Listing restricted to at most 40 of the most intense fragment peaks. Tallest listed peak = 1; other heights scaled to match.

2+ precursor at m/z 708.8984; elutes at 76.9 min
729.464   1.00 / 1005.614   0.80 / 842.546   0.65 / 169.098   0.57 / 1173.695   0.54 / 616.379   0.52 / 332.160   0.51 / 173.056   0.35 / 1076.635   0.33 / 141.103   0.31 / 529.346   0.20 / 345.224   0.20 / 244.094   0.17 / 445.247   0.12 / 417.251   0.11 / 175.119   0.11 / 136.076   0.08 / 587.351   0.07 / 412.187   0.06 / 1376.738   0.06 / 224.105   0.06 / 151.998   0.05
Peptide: N[+0.9840]GAPAYILSALGIR
Confidence: 95%
Modified residues: deamidation on N1
Formula: C64H105N17O19
Intensity explained: 96%
Cleavages seen: 10 of 13
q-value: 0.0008
Source protein: Iron compound ABC transporter, periplasmic iron compound-binding protein (BruAb2_0476, Q578N6)
Organism: Brucella abortus
Precursor neutral mass: 1415.782 Da
Peak identities: immonium Y 136.076 | int. AP-CO 141.103 | int. AP 169.098 | b2 173.056 | y1 175.119 | b3 244.094 | int. PAY 332.160 | y3 345.224 | b5 412.187 | int. PAYI 445.247 | y5 529.346 | y11²⁺ 587.351 | y6 616.379 | y7 729.464 | y8 842.546 | y9 1005.614 | y10 1076.635 | y11 1173.695

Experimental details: Derived from Brucella abortus. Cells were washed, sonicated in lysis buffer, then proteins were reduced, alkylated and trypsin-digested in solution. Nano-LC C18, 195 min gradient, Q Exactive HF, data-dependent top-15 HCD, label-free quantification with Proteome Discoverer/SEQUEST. The peptides come from proteins digested with trypsin.